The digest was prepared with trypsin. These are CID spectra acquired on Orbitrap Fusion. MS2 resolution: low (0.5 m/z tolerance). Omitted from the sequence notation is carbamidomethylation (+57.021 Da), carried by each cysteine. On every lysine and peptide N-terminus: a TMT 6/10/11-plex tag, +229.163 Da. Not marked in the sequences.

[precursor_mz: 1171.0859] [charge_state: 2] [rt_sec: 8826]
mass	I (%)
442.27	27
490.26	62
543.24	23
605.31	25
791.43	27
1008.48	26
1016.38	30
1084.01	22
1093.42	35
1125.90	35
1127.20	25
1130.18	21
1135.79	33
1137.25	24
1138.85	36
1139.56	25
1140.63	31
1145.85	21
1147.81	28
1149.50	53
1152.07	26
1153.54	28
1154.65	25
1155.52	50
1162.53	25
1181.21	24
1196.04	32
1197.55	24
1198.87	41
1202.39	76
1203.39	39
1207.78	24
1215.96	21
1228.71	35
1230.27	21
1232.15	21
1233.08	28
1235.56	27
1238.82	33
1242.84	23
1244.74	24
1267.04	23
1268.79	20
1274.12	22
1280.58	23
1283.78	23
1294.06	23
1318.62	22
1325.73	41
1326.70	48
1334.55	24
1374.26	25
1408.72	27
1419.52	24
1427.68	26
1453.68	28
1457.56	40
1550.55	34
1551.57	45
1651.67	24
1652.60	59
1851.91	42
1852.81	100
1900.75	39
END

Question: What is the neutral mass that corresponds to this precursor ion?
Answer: In daltons, 2340.157, from (m/z − 1.00728) × 2.

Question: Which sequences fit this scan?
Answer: VITFTGCMGETYFDNK [high, 99%]

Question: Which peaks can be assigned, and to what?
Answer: 442.27 = b2, 490.26 = y2, 543.24 = b3, 605.31 = y3, 791.43 = b5, 1008.48 = b7, 1016.38 = y6, 1139.56 = b8, 1202.39 = y8, 1203.39 = y8 M+1, 1325.73 = b10, 1408.72 = b11-H2O, 1550.55 = y11, 1651.67 = y12, 1851.91 = b14

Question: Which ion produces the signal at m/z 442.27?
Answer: What appears at m/z 442.27 is b2, namely the first 2 residues (VI), charge 1+.